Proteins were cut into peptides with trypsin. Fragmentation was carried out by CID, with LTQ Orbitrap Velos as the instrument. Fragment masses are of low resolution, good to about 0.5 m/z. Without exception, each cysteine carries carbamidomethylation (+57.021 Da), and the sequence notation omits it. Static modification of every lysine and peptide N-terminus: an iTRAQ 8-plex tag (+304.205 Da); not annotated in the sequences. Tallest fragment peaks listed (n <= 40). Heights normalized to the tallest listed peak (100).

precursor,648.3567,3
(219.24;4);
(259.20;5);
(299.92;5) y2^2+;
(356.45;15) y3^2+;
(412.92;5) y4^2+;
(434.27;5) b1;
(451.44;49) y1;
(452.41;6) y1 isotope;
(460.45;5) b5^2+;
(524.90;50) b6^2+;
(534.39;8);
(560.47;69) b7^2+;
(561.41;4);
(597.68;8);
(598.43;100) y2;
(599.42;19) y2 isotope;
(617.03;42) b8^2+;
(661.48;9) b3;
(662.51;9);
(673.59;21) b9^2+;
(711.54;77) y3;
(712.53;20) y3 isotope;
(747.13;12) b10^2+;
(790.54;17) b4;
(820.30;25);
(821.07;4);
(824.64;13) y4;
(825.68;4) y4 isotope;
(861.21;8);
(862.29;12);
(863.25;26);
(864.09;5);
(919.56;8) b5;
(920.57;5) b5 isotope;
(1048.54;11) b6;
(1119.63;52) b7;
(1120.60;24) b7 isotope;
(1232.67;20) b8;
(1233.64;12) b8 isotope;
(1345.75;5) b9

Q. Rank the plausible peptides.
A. {"ENLEEEAIIM[+15.9949]K": "99%"}

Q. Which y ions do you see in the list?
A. y1, y2, y3 and y4.

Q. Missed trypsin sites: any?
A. Missed sites: 0.

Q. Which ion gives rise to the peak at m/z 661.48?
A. Assignment for m/z 661.48: b3, i.e. the first 3 residues (ENL), charge 1+.